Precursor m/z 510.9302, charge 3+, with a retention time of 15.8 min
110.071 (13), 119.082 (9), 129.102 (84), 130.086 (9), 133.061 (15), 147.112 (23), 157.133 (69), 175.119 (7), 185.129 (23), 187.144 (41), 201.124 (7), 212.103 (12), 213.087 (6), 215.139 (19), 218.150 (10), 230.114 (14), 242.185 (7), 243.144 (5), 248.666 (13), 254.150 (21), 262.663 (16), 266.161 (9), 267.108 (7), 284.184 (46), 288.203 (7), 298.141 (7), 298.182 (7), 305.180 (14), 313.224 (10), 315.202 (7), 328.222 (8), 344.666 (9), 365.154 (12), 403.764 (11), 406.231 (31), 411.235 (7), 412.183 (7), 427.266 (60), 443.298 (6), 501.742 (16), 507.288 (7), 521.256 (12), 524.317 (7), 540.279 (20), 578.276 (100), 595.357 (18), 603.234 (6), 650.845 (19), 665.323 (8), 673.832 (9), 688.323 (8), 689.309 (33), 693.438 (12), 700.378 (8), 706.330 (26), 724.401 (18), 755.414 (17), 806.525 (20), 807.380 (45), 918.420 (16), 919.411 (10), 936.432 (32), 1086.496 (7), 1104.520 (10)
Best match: ALKNPAETQGDTSAK
Conf.: almost certain
Other contenders: none
Chemical formula: C63H107N19O25
Intensity explained: 70%
Cleavages seen: 13 of 14
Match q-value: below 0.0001
Precursor neutral mass: 1529.769 Da
Order taken from the database: A1-L2
Peak annotations:
110.071 13 n/a
119.082 9 n/a
129.102 84 y1-H2O
130.086 9 y1-NH3
133.061 15 n/a
147.112 23 y1
157.133 69 a2
175.119 7 n/a
185.129 23 b2
187.144 41 n/a
201.124 7 y2-NH3
212.103 12 internal NP
213.087 6 n/a
215.139 19 n/a
218.150 10 y2
230.114 14 internal TQ
242.185 7 internal LK
243.144 5 internal KN
248.666 13 n/a
254.150 21 b5-NH3 2+
262.663 16 b5 2+
266.161 9 n/a
267.108 7 n/a
284.184 46 n/a
288.203 7 n/a
298.141 7 internal PAE
298.182 7 b6 2+
305.180 14 y3
313.224 10 b3
315.202 7 n/a
328.222 8 n/a
344.666 9 y7-H2O 2+
365.154 12 n/a
403.764 11 n/a
406.231 31 y4
411.235 7 internal KNPA
412.183 7 internal NPAE
427.266 60 b4
443.298 6 n/a
501.742 16 n/a
507.288 7 b5-NH3
521.256 12 y5
524.317 7 b5
540.279 20 n/a
578.276 100 y6
595.357 18 b6
603.234 6 n/a
650.845 19 n/a
665.323 8 y13-NH3 2+
673.832 9 y13 2+
688.323 8 y7-H2O
689.309 33 y7-NH3
693.438 12 n/a
700.378 8 n/a
706.330 26 y7
724.401 18 b7
755.414 17 n/a
806.525 20 n/a
807.380 45 y8
918.420 16 y9-H2O
919.411 10 y9-NH3
936.432 32 y9
1086.496 7 y11-H2O
1104.520 10 y11

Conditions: The sample under study is from Nasonia vitripennis. Digestion protease: trypsin. Note that the instrument was Q Exactive HF.